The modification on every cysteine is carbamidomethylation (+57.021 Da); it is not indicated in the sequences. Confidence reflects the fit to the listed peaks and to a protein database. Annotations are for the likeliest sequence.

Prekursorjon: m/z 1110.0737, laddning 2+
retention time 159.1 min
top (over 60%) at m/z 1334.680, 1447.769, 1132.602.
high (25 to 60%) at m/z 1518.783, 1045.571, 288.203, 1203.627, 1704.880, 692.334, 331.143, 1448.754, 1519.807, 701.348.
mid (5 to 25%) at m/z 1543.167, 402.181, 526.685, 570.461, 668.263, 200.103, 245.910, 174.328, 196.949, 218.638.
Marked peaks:
b2 200.103
y2 288.203
b3 331.143
b4 402.181
b6 701.348
y9 1045.571
y10 1132.602
y12 1334.680
y13 1447.769
y15 1704.880
Likeliest peptide: AQMALWAIMASPLIMSTDLR [99%]
Error: +0.7 ppm
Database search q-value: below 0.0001
Neutral mass: 2218.133 Da
Residues whose order the peaks leave open: A1-Q2, M9-A10, P12-D18, L19-R20

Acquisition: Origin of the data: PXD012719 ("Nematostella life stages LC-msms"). This sample is of Nematostella vectensis origin. Proteolysis: trypsin. Setup: Q Exactive, HCD.